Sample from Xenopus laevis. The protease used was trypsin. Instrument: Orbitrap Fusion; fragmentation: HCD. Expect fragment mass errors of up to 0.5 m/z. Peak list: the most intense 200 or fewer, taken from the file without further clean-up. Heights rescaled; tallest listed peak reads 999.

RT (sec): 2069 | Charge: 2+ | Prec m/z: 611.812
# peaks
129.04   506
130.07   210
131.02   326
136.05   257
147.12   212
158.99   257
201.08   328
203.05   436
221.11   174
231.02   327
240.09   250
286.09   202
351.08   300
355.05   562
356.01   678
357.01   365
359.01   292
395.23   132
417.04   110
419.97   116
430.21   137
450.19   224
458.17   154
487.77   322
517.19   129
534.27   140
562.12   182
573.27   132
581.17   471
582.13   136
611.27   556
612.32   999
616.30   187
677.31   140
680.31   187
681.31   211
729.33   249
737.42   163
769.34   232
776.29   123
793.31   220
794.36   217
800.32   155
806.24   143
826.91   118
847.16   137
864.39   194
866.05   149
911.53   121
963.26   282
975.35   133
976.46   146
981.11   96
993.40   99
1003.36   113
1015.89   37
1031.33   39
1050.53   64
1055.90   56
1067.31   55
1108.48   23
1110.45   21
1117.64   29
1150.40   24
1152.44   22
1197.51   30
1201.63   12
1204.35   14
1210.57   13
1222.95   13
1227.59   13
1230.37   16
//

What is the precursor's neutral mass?
Mass (neutral) 1221.609 Da, computed as (m/z − 1.00728) × 2.

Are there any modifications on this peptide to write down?
Yes. On the peptide: oxidation on M9.

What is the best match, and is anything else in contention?
- TEQALVMVM(ox)GK (98%)

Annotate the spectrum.
129.04 y1-H2O | 581.17 y5 | 203.05 a2 | 231.02 b2 | 351.08 y3 | 359.01 b3 | 450.19 y4 | 793.31 y7 | 147.12 y1 | 864.39 y8 | 680.31 y6 | 430.21 b4 | 582.13 y5 iso1 | 975.35 y9-NH3 | 776.29 y7-NH3

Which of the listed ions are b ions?
b2, b3 and b4.